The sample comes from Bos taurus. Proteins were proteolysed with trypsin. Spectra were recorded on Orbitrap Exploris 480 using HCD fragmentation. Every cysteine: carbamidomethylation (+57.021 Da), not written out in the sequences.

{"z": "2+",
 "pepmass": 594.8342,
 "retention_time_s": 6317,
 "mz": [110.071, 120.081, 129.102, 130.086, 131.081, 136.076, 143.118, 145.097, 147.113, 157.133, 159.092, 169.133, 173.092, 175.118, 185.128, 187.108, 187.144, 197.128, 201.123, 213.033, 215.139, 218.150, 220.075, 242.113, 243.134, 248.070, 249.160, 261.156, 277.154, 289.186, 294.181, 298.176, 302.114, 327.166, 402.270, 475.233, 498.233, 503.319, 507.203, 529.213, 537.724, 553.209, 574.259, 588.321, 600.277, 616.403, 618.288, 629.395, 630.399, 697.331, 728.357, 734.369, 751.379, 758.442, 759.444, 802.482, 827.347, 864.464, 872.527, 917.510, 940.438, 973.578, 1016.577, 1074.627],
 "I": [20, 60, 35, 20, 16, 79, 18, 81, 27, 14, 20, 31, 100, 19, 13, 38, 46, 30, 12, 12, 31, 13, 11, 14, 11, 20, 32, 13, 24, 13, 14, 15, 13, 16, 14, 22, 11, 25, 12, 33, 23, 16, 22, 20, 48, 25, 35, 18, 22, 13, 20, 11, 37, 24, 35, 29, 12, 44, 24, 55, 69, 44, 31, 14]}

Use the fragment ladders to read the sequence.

Neutral mass 1187.654 Da (precursor m/z 594.8342, 2+).

y ions in order from the C-terminus, measured from water plus a proton (19.018):
y1 147.113: +128.095 = K
y2 218.150: +71.037 = A
y3 289.186: +71.036 = A
y4 402.270: +113.084 = L/I
y5 503.319: +101.049 = T
y6 616.403: +113.084 = L/I
y7 802.482: +186.079 = W
y8 917.510: +115.028 = D
y9 1016.577: +99.067 = V
The whole peptide (MH+) lies 172.08 above the last y ion, matching a gap that fits A + T (order open)

Together the steps give [gap 172.08]VDWLTLAAK, with each open stretch written as its mass. Leu and Ile weigh the same, so both are written L.

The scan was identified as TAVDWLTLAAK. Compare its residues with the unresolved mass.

172.08: TA, 172.085 by calculation
Calculated mass 1187.655 Da; observed 1187.654 Da.

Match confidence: 0.99
Labelled peaks:
  129.102 y1-H2O
  130.086 y1-NH3
  145.097 a2
  147.113 y1
  159.092 imm(W)
  173.092 b2
  201.123 y2-NH3
  218.150 y2
  289.186 y3
  402.270 y4
  503.319 y5
  616.403 y6
  802.482 y7
  917.510 y8
  1016.577 y9